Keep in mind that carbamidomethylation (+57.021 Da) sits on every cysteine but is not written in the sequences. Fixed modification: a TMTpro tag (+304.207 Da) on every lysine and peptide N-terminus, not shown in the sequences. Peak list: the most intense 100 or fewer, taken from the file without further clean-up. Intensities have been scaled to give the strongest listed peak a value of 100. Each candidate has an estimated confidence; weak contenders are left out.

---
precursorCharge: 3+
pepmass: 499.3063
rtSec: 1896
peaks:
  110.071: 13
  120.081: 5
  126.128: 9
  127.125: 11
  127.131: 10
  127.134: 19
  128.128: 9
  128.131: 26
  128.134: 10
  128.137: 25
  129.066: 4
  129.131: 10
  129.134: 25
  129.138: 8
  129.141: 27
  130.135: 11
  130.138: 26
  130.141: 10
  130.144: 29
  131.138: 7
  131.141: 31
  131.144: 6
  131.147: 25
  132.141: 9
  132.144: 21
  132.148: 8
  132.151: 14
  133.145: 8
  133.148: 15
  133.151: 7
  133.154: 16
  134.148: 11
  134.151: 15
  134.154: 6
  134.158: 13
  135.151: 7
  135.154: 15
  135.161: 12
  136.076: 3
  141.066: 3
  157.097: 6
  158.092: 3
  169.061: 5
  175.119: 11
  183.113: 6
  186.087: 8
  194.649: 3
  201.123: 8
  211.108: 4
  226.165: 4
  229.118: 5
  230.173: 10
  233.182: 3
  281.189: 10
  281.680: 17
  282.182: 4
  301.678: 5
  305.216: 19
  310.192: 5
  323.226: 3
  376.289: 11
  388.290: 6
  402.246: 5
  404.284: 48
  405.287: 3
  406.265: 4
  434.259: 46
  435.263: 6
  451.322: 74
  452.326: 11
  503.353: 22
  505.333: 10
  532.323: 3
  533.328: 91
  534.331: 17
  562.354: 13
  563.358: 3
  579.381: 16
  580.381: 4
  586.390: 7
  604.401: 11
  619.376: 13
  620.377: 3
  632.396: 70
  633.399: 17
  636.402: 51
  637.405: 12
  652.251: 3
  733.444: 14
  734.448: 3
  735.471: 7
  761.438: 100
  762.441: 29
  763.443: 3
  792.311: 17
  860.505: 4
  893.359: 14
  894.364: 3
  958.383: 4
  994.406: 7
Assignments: reporter at 126.128 | reporter at 127.125 | reporter at 127.131 | reporter at 127.134 | reporter at 128.128 | reporter at 128.131 | reporter at 128.134 | reporter at 128.137 | reporter at 129.131 | reporter at 129.134 | reporter at 129.138 | reporter at 129.141 | reporter at 130.135 | reporter at 130.138 | reporter at 130.141 | reporter at 130.144 | reporter at 131.138 | reporter at 131.141 | reporter at 131.144 | reporter at 131.147 | reporter at 132.141 | reporter at 132.144 | reporter at 132.148 | reporter at 132.151 | reporter at 133.145 | reporter at 133.148 | reporter at 133.151 | reporter at 133.154 | reporter at 134.148 | reporter at 134.151 | reporter at 134.154 | reporter at 134.158 | reporter at 135.151 | reporter at 135.154 | reporter at 135.161 | internal VG at 157.097 | internal GQ-28 at 158.092 | internal GQ at 186.087 | internal VE-28 at 201.123 | internal VE-18 at 211.108 | y1^2+ at 226.165 | internal VE at 229.118 | y2-17^2+ at 281.680 | y2-17^2+ isotope at 282.182 | cleaved tag at 305.216 | y3-17^2+ at 310.192 | a1 at 406.265 | b1 at 434.259 | b1 isotope at 435.263 | y1 at 451.322 | y1 isotope at 452.326 | a2 at 505.333 | b2 at 533.328 | b2 isotope at 534.331 | y2-17 at 562.354 | y2-17 isotope at 563.358 | y2 at 579.381 | y2 isotope at 580.381 | a3 at 604.401 | y3-17 at 619.376 | y3-17 isotope at 620.377 | b3 at 632.396 | b3 isotope at 633.399 | y3 at 636.402 | y3 isotope at 637.405 | a4 at 733.444 | a4 isotope at 734.448 | y4 at 735.471 | b4 at 761.438 | b4 isotope at 762.441 | b4 2nd isotope at 763.443 | b5 at 860.505
Proposed peptide: EVVEVGQK, high, 99%
Modified residues: only the fixed ones | Monoisotopic mass: 1494.8903 Da | Error: +4.5 ppm | Matched intensity: 84% | Bonds covered: 7 of 7 | Protein's organism: Homo sapiens | Measured neutral mass: 1494.897 Da

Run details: The sample derives from Homo sapiens. Conditions of this sample: material: cells. Proteolytic enzyme: trypsin. Frag. method: HCD.